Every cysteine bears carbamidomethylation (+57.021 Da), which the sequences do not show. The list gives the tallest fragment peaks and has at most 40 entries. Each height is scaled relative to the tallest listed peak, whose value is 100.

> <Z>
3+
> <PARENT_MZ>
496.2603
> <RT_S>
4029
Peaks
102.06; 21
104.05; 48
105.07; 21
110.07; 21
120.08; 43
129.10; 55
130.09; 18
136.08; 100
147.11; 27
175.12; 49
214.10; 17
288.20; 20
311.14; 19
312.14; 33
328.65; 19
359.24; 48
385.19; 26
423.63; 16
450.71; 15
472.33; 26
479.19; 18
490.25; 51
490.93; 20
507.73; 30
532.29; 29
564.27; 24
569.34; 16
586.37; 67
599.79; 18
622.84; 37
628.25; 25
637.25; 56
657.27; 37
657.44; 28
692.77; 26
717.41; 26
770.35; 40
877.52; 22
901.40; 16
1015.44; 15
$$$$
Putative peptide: [Gln->pyro-Glu]-QMERELMNLAIR [strong]
Modified residues: cyclisation to pyroglutamate on the N-terminus; Calculated monoisotopic mass: 1485.7432 Da; Intensity explained: 42%; Bonds covered: 8 of 11; Measured neutral mass: 1485.759 Da; Order not fixed by the main ion series: Q1-M2, E3-E5
Fragment matches:
* 586.37 = y5
* 490.25 = precursor-H2O^3
* 175.12 = y1
* 359.24 = y3
* 104.05 = imm. M
* 770.35 = b6
* 657.27 = b5
* 622.84 = y10^2
* 717.41 = y6
* 472.33 = y4
* 102.06 = imm. E
* 288.20 = y2
* 901.40 = b7
* 569.34 = y5-NH3
* 1015.44 = b8

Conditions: Recorded for this sample: material: tempeh; extract: SDS lysate, S-Trap tryptic peptides. Digestion: trypsin. Tandem mass spectra were obtained on Orbitrap Exploris 480 by means of HCD fragmentation.